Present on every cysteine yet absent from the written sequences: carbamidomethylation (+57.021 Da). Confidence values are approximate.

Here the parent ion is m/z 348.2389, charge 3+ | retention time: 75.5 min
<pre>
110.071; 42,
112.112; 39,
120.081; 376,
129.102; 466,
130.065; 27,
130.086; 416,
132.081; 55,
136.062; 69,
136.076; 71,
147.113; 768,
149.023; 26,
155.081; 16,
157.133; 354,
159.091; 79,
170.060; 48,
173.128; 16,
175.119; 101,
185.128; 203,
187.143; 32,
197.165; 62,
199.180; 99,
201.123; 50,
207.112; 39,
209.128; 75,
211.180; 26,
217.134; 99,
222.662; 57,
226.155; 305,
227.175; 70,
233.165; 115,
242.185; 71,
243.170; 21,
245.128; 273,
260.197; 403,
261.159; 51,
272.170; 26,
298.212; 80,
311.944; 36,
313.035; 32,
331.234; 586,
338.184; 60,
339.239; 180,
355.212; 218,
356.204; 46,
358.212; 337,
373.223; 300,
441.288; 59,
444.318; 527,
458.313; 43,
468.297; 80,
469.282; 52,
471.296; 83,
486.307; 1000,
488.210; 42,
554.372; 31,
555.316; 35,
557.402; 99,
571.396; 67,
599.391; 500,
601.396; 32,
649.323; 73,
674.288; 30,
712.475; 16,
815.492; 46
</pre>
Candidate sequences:
#1 KPFLLLAIK (confident)
PTMs: none
Chemical formula: C53H91N11O10
Precursor error: -0.2 ppm
Share of listed intensity explained: 84%
Cleavages seen: 7 of 8
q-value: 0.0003
Source protein: N-acetyllactosaminide beta-1,3-N-acetylglucosaminyltransferase 2 (B3GNT2, Q9NY97)
Protein positions: 141-149
Stretches of unproven order: K1-P2
Peak annotations: 120.081: imm. F, 129.102: y1-H2O+, 130.086: y1-NH3+, 147.113: y1+, 157.133: internal LA-CO, 185.128: internal LA, 199.180: internal LL-CO, 209.128: b2-NH3+, 217.134: internal PF-CO, 222.662: y4++, 226.155: b2+, 227.175: internal LL, 233.165: internal FL-CO, 242.185: y2-H2O+, 243.170: y2-NH3+, 245.128: internal PF, 260.197: y2+, 261.159: internal FL, 298.212: internal LLA, 331.234: y3+, 355.212: b3-H2O+, 358.212: internal PFL, 373.223: b3+, 444.318: y4+, 458.313: a4+, 468.297: b4-H2O+, 469.282: b4-NH3+, 471.296: internal PFLL, 486.307: b4+, 557.402: y5+, 571.396: a5+, 599.391: b5+, 712.475: b6+

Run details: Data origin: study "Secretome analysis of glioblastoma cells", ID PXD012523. The sample was taken from Homo sapiens. The sample: strain: LN308 glioblastoma cell line; material: conditioned medium (secretome); medium: serum-free DMEM; extract: ethanol-precipitated proteins, tryptic digest. Proteins were cut into peptides with trypsin. The measurements were made on Q Exactive.